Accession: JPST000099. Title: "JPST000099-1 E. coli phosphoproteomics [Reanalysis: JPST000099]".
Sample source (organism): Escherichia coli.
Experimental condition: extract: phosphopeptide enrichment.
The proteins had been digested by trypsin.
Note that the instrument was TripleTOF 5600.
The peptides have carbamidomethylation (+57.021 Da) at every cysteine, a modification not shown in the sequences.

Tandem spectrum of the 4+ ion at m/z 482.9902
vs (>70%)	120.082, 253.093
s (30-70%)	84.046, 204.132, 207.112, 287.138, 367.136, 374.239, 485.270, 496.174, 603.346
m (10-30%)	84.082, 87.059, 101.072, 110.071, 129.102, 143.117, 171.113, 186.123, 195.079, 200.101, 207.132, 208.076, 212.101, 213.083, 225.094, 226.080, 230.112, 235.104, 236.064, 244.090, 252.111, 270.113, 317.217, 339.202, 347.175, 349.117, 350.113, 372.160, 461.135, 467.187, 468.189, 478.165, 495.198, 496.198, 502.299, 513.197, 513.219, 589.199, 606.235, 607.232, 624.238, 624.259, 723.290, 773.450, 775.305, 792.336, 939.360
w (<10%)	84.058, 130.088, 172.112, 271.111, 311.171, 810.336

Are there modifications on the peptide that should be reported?
The answer is no.

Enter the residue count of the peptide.
Number of residues: 18.

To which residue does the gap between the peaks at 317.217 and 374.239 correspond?
They sit 57.022 apart, and that matches glycine (G) (residue mass 57.021).

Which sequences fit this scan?
DHNEQVSFAQAVTQGLGK
Confidence in the match: 99%

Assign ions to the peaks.
84.046 -> E-H2O immonium; 84.082 -> K-NH3 immonium; 101.072 -> Q immonium; 110.071 -> H immonium; 120.082 -> F immonium; 129.102 -> y1-H2O; 130.088 -> y1-NH3; 143.117 -> AV-CO internal; 171.113 -> AV internal; 186.123 -> y2-H2O; 200.101 -> AQ internal; 204.132 -> y2; 212.101 -> TQ-H2O internal; 225.094 -> a2; 226.080 -> NE-H2O internal; 230.112 -> TQ internal; 244.090 -> NE internal; 253.093 -> b2; 317.217 -> y3; 350.113 -> b3-NH3; 367.136 -> b3; 374.239 -> y4; 478.165 -> b4-H2O; 485.270 -> y5-NH3; 496.174 -> b4; 502.299 -> y5; 603.346 -> y6; 624.238 -> b5; 773.450 -> y8; 810.336 -> b7

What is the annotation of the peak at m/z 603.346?
The peak at m/z 603.346 is assigned to y6, which represents the last 6 residues (TQGLGK), charge 1+.